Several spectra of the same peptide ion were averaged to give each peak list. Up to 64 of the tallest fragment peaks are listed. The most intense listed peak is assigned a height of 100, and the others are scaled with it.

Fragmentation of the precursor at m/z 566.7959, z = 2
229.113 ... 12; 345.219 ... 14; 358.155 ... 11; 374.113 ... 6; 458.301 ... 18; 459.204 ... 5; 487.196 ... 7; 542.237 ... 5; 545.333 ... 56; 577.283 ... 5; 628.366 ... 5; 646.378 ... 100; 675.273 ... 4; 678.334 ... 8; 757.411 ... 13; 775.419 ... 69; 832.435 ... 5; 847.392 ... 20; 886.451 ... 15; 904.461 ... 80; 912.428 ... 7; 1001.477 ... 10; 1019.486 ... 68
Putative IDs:
* LDEETSLVAR	firm
Mods: none; Formula: C47H81N13O19; Monoisotopic mass: 1131.5772 Da
What each peak is: 646.378 is y6, 904.461 is y8, 775.419 is y7, 1019.486 is y9, 545.333 is y5, 458.301 is y4, 886.451 is y8-H2O, 345.219 is y3, 757.411 is y7-H2O, 229.113 is b2, 358.155 is b3, 1001.477 is y9-H2O, 487.196 is b4, 374.113 is int. DEE, 459.204 is a4, 628.366 is y6-H2O, 675.273 is b6

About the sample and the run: Taxonomy: Zea mays. Fragmentation mode: CID.